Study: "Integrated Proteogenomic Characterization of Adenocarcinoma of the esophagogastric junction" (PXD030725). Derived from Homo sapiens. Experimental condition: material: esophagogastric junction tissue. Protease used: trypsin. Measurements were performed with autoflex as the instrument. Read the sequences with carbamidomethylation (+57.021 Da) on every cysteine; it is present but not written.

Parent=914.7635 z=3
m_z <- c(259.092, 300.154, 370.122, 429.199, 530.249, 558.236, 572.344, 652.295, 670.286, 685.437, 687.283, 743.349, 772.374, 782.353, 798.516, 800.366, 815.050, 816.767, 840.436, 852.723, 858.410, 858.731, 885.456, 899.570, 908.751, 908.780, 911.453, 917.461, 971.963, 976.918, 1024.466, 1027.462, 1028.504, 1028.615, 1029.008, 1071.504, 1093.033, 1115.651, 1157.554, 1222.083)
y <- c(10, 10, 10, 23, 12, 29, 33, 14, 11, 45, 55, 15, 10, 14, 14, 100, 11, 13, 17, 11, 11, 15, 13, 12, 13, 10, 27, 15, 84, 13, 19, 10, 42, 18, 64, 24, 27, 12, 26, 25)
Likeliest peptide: GIEEEEILPGFILCDPSNLCHSGR [probable]
Modifications: only the fixed ones
Monoisotopic mass: 2741.2789 Da
Share of listed intensity explained: 59%
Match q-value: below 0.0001
Stretches of unproven order: G1-E3, L8-D15, P16-R24
Assigned peaks: 800.37 = b7; 971.96 = y17^2+; 1029.01 = y18^2+ iso1; 687.28 = b6; 1028.50 = y18^2+; 558.24 = b5; 1093.03 = y19^2+; 1157.55 = y20^2+; 1222.08 = y21^2+; 429.20 = b4; 782.35 = b7-H2O; 908.75 = precursor-H2O^3+; 815.05 = y21^3+; 772.37 = a7; 1027.46 = y9; 300.15 = b3; 259.09 = internal-EE